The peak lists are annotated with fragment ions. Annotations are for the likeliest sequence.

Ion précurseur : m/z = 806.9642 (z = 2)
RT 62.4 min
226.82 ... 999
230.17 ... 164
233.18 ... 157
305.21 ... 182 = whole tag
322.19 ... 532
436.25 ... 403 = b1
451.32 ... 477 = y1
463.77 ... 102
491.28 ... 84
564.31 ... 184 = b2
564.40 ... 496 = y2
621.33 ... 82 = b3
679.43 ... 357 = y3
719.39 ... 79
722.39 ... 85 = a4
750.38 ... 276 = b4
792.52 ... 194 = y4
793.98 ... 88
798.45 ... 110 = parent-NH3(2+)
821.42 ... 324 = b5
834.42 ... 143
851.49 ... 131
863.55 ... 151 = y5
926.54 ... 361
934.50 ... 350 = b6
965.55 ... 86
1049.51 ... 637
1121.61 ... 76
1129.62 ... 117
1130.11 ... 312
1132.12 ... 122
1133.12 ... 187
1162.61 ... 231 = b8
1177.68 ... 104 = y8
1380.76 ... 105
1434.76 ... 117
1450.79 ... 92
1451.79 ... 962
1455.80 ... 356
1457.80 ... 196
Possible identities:
* [+304.2071]-MQGEAIDIK[+304.2071]	99%
Modified residues: a TMTpro tag on the N-terminus and a TMTpro tag on K9; Monoisotopic mass: 1611.9151 Da; Mass error: -0.8 ppm; Backbone bonds with an ion: 8 of 8; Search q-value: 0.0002; Measured neutral mass: 1611.914 Da; Order not shown by the fragments: none

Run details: The sample was digested using trypsin. Analysis was carried out on Orbitrap Fusion Lumos.